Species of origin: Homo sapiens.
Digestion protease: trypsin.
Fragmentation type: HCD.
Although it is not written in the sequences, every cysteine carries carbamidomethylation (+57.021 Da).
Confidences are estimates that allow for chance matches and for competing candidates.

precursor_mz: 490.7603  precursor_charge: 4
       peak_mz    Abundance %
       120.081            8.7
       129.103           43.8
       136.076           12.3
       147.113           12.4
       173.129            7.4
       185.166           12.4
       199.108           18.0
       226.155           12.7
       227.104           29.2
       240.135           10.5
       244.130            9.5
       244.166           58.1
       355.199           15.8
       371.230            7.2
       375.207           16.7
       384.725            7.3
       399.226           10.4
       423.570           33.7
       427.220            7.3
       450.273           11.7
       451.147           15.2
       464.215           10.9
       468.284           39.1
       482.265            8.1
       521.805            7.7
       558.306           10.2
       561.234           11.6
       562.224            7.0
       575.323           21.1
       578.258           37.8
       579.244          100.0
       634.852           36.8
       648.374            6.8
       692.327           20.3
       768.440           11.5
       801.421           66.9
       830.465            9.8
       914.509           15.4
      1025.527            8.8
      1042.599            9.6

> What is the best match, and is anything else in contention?
KN[+0.9840]GYDLPEKLPESLMPK
Confidence: secure, 99%
Runners-up: -

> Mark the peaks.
{"y1-H2O": 129.103, "imm(Y)": 136.076, "y1": 147.113, "y2-H2O": 226.155, "b2-NH3": 227.104, "b2": 244.130, "y2": 244.166, "int PEK": 355.199, "int EKL": 371.230, "y3": 375.207, "y11(3+)": 423.570, "int LPES": 427.220, "int N[+0.9840]GYD": 451.147, "b4": 464.215, "int LPEK": 468.284, "y9(2+)": 521.805, "b5-H2O": 561.234, "y5": 575.323, "b5": 579.244, "y11(2+)": 634.852, "b6": 692.327, "y7": 801.421, "y8": 914.509, "y9": 1042.599}

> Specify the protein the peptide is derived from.
RalBP1-associated Eps domain-containing protein 1 (REPS1, Q96D71), residues 354 to 370.